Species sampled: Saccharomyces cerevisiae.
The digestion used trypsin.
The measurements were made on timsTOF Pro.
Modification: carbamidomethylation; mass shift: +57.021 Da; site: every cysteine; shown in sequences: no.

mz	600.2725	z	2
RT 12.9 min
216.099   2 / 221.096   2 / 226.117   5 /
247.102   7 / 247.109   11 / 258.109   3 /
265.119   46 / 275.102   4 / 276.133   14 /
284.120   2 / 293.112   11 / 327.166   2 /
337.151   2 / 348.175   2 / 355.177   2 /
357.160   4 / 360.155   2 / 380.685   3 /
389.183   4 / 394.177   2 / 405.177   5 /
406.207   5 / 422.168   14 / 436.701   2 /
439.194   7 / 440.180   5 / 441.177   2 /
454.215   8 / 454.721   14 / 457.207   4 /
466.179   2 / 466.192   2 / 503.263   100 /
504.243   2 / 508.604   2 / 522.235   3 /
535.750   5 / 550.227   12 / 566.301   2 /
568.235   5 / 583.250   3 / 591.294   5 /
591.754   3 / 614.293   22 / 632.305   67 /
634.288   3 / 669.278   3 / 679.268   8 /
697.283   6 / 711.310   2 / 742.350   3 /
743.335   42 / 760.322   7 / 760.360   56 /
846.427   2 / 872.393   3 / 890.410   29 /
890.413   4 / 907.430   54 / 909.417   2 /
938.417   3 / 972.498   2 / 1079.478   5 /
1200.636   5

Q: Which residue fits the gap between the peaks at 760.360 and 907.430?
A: With a residue mass of 147.068, phenylalanine (F) matches the gap of 147.070.

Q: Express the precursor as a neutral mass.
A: The value is 1198.530 Da, the product of (m/z − 1.00728) and 2.

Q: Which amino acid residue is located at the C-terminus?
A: K = lysine.

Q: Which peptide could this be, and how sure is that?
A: EYFQEPQMK
Assignment confidence: 99%

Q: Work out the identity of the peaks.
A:
| m/z | ion |
|---|---|
| 503.263 | y4 |
| 632.305 | y5 |
| 760.360 | y6 |
| 907.430 | y7 |
| 265.119 | a2 |
| 743.335 | y6-NH3 |
| 890.410 | y7-NH3 |
| 614.293 | y5-H2O |
| 422.168 | b3-H2O |
| 276.133 | internal FQ |
| 550.227 | b4-H2O |
| 293.112 | b2 |
| 454.215 | y7^2 |
| 679.268 | b5-H2O |
| 439.194 | internal YFQ |
| 697.283 | b5 |
| 406.207 | y3 |
| 226.117 | internal PQ |
| 535.750 | y8^2 |
| 405.177 | internal FQE |
| 440.180 | b3 |
| 568.235 | b4 |
| 275.102 | b2-H2O |
| 357.160 | internal PQM |
| 389.183 | y3-NH3 |
| 591.754 | precursor-NH3^2 |
| 742.350 | y6-H2O |
| 380.685 | y6^2 |
| 258.109 | internal QE |

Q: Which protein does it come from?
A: Target of rapamycin complex 1 subunit KOG1 (KOG1, P38873), residues 1150 to 1158.